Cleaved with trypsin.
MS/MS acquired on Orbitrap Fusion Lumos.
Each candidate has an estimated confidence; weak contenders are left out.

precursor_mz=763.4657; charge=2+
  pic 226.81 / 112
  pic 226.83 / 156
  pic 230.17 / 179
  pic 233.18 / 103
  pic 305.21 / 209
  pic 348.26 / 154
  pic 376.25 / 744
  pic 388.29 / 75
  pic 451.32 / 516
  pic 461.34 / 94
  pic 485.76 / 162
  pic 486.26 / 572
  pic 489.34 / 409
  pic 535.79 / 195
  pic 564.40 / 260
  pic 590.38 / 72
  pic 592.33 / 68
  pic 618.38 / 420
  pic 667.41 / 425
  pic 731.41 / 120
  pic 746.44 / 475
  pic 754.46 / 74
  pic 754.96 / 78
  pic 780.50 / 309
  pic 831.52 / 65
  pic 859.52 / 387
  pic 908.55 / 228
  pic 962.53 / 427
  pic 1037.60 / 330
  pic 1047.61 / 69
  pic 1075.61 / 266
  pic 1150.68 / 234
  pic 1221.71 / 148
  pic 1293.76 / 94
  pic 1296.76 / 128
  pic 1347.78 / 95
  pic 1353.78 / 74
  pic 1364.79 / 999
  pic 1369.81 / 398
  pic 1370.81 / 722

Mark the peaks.
376.25 → b1
451.32 → y1
746.44 → b4
962.53 → b6
667.41 → y3
618.38 → b3
489.34 → b2
859.52 → b5
1037.60 → y6
780.50 → y4
1075.61 → b7
564.40 → y2
1150.68 → y7
908.55 → y5
305.21 → tag ion
348.26 → a1
461.34 → a2
754.96 → parent-NH3²⁺
754.46 → parent-H2O²⁺
590.38 → a3
1047.61 → a7
831.52 → a5

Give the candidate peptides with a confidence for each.
[TMTpro]-AIEQLCLK[TMTpro] (prob. 99%)

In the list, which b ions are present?
b1, b2, b3, b4, b5, b6 and b7.